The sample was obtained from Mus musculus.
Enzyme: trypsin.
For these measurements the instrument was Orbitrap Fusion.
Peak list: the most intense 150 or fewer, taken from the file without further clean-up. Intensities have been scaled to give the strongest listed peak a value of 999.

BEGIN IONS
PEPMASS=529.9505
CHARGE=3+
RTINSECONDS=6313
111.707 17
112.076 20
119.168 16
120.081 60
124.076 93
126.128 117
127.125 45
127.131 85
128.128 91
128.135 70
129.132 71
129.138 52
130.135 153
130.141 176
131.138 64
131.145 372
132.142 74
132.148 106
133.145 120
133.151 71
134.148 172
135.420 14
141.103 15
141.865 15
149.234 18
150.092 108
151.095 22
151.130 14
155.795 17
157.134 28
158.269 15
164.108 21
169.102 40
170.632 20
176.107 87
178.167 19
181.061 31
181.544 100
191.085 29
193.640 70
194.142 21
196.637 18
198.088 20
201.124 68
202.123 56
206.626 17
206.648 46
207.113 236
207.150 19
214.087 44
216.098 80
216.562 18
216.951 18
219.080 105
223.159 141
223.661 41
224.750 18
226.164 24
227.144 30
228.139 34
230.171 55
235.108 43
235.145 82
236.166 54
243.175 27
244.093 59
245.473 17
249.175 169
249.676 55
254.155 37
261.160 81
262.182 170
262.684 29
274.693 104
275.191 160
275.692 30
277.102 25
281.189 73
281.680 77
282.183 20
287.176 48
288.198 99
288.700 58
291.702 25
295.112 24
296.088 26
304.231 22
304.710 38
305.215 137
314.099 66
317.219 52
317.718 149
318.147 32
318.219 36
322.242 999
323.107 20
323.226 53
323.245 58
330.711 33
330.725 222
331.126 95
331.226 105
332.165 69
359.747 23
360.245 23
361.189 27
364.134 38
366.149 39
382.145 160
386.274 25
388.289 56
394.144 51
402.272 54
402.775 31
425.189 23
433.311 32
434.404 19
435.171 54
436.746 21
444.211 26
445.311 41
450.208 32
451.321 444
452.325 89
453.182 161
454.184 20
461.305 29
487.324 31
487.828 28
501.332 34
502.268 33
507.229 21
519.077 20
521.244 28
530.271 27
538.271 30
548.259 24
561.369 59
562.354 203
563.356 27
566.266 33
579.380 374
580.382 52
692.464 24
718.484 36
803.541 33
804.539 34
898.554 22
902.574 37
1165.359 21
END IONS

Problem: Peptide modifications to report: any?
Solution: Yes. Present: oxidation on M3 and a TMTpro tag on K11.

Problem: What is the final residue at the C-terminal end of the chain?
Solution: Lysine [K].

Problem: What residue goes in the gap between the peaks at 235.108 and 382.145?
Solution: The spacing comes out at 147.037. That corresponds to methionine (M) with oxidation, residue mass 147.035.

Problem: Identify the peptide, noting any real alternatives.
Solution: SFM[+15.9949]ALSQDIQK[+304.2071] [99%]

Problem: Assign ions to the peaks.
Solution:
120.081 → Imm-F
126.128 → reporter
127.125 → reporter
127.131 → reporter
128.128 → reporter
128.135 → reporter
129.132 → reporter
129.138 → reporter
130.135 → reporter
130.141 → reporter
131.138 → reporter
131.145 → reporter
132.142 → reporter
132.148 → reporter
133.145 → reporter
133.151 → reporter
134.148 → reporter
207.113 → a2
226.164 → y1^2
235.108 → b2
281.680 → y2-NH3^2
282.183 → y2-NH3^2+i
305.215 → whole tag
318.147 → b3-CH4SO
331.126 → internal SQD
332.165 → internal M[+15.9949]AL
364.134 → b3-H2O
366.149 → internal FM[+15.9949]A
382.145 → b3
425.189 → a4
433.311 → y1-H2O
435.171 → b4-H2O
444.211 → internal LSQD
451.321 → y1
452.325 → y1+i
453.182 → b4
454.184 → b4+i
502.268 → b5-CH4SO
538.271 → a5
548.259 → b5-H2O
561.369 → y2-H2O
562.354 → y2-NH3
563.356 → y2-NH3+i
566.266 → b5
579.380 → y2
580.382 → y2+i
692.464 → y3

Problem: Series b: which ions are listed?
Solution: b2, b3, b4 and b5.